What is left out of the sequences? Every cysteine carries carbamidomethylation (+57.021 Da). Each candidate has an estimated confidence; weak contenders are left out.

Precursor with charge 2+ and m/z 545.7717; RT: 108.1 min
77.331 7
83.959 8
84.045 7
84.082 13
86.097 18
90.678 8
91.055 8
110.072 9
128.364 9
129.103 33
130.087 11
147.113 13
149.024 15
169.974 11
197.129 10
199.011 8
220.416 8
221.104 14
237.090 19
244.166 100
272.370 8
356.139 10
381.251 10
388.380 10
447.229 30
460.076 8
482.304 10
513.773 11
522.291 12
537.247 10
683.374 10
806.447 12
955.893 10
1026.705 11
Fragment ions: 147.113: y1, 244.166: y2, 806.447: y7, 356.139: b3, 129.103: y1-18, 130.087: y1-17, 221.104: b2-64, 513.773: precursor-64^2, 84.045: Imm-Q-17, 84.082: Imm-K-17, 86.097: Imm-L/I, 110.072: Imm-H
Putative IDs:
1) M(ox)HAQSYLPK - 99%
Calculated monoisotopic mass: 1089.5277 Da | Error: +1.0 ppm | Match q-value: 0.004 | Precursor neutral mass: 1089.529 Da | Order not fixed by the main ion series: M1-H2, Q4-L7

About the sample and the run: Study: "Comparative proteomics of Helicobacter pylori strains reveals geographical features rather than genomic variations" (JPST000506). Protein cleavage by trypsin.